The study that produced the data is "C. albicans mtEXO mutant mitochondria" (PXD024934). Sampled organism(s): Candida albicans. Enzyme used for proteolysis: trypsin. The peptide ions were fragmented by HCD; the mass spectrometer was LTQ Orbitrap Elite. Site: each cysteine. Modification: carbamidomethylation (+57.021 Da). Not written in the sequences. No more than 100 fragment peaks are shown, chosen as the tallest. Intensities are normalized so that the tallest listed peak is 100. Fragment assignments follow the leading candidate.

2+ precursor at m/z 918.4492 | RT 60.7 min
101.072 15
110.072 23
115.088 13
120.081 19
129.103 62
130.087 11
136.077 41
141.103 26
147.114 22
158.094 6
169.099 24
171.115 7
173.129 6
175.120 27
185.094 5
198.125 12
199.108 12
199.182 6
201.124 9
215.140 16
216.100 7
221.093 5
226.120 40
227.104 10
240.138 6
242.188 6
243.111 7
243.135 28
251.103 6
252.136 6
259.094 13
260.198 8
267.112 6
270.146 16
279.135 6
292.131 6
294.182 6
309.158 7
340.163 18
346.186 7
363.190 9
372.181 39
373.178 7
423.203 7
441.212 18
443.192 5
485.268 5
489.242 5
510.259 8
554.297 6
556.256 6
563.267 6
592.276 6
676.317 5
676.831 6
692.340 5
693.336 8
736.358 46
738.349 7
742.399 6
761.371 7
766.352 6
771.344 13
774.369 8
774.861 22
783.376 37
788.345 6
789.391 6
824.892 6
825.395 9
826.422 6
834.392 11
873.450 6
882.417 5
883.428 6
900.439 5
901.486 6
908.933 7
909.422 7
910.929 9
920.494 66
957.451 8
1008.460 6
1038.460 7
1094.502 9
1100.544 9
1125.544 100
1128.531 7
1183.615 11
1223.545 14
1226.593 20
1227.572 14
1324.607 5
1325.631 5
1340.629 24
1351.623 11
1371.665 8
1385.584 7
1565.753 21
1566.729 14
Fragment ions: y1+ +K = 147.114 | y3+ +SE = 363.190 | y4+ +F = 510.259 | y6+ +PE = 736.358 | y10+ = 1094.502 | y11+ +E = 1223.545 | y12+ +K = 1351.623 | y12++ = 676.317 | b2+ +IE = 243.135 | b3+ +E = 372.181 | b4+ +I = 485.268 | b6+ +KE = 742.399 | b10+ = 1100.544 | y1-H2O+ = 129.103 | y1-NH3+ = 130.087 | a2+ = 215.140 | immonium F = 120.081
ID: IEEIKESGVDPEFSEK
ID confidence: 90%
Competing matches: nothing close
Modifications: none
Theoretical neutral mass: 1834.8836 Da
Mass error: +0.1 ppm
Cleavages seen: 9 of 15
Taxon: Candida albicans
Neutral mass: 1834.884 Da
Order not fixed by the main ion series: I1-E2, S7-D10, P11-E12, S14-E15
Apparently also in the isolation window: APTPQNTPASVTNSYMR (2+), giving b2+ = 169.099 | y1+ = 175.120 | b3+ = 270.146 | y4+ = 556.256 | y6+ = 771.344 | y8+ = 957.451 | y10+ = 1125.544 | y11+ = 1226.593 | y12+ = 1340.629 | y14+ = 1565.753